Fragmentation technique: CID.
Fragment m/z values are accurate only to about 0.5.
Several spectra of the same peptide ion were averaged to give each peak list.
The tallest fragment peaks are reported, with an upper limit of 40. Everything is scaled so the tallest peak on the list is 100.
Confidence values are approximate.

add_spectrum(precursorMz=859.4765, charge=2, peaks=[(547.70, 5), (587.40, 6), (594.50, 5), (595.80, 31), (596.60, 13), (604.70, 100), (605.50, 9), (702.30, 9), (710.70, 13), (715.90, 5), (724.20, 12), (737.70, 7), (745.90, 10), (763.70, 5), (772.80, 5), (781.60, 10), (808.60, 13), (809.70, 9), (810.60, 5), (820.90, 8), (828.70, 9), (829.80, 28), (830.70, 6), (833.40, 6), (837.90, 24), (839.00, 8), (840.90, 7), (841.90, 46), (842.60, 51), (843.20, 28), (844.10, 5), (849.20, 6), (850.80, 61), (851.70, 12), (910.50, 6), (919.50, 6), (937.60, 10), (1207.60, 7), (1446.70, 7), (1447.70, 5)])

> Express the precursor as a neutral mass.
Result 1716.938 Da; calc: (m/z − 1.00728) × 2.

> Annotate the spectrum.
547.70 is y(9)^2+, 594.50 is y(5), 604.70 is y(10)^2+, 710.70 is y(12)^2+, 724.20 is b(13)^2+, 745.90 is y(13)^2+, 781.60 is b(7), 808.60 is y(7), 809.70 is y(7) isotope, 850.80 is precursor-18^2+, 910.50 is b(8), 919.50 is y(8)-18, 937.60 is y(8), 1207.60 is y(10), 1446.70 is b(13), 1447.70 is b(13) isotope

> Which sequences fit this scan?
VKAPDNRETLGHKPR (99%)

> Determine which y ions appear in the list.
y5, y7, y8, y9, y10, y12 and y13.

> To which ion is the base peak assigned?
m/z 604.70 is labelled y(10)^2+, which refers to the last 10 residues (NRETLGHKPR), charge 2+.

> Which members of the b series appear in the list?
b7, b8 and b13.